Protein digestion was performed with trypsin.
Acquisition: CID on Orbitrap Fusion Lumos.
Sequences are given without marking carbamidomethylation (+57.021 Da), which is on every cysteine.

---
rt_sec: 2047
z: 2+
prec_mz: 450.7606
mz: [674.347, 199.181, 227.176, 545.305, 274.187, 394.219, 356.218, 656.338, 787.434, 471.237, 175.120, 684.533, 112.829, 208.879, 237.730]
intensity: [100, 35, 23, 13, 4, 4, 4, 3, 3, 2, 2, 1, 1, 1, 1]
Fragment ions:
175.120 y1 +R
545.305 y5
674.347 y6 +E
787.434 y7 +I
394.219 y7++
227.176 b2 +II
356.218 b3 +E
656.338 y6-H2O
199.181 a2
Hits:
1. IIEVVDGR | 95%
Modifications: none | Elemental formula: C39H69N11O13 | Precursor error: -1.1 ppm | Intensity explained: 94% | Cleavages seen: 4 of 7 | Measured neutral mass: 899.507 Da | Order not fixed by the main ion series: V4-G7